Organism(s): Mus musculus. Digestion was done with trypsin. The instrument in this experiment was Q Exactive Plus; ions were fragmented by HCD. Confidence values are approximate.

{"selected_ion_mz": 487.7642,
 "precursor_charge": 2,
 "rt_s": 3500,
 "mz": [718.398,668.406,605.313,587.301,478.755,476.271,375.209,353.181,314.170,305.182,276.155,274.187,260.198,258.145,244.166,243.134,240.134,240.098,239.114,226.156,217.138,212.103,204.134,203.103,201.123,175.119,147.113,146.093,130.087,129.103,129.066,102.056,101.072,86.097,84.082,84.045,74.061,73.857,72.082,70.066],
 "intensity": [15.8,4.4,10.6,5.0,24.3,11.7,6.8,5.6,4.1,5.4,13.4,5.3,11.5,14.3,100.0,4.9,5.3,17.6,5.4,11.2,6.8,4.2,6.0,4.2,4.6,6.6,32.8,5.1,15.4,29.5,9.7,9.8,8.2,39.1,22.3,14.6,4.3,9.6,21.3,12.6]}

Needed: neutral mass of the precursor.
The neutral mass is 973.514 Da, from (m/z − 1.00728) × 2.

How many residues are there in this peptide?
8 residues long.

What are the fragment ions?
y1 = 147.113, y2 = 276.155, y4 = 476.271, y5 = 605.313, y6 = 718.398, y1-H2O = 129.103, y1-NH3 = 130.087, y2-H2O = 258.145, y5-H2O = 587.301, b2-H2O = 239.114, b2-NH3 = 240.098, b3-NH3 = 353.181, a1 = 101.072, prec-H2O^2+ = 478.755, int(TV) = 201.123, int(LE) = 243.134, imm. V = 72.082, imm. T = 74.061, imm. E-H2O = 84.045, imm. K-NH3 = 84.082, imm. L/I = 86.097, imm. E = 102.056

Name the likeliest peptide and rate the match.
QQLETVEK
How sure: 0.99

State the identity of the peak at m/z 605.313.
m/z 605.313 corresponds to y5, i.e. the last 5 residues (ETVEK), charge 1+.

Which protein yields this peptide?
Nuclear mitotic apparatus protein 1 (Numa1, E9Q7G0), residues 598 to 605.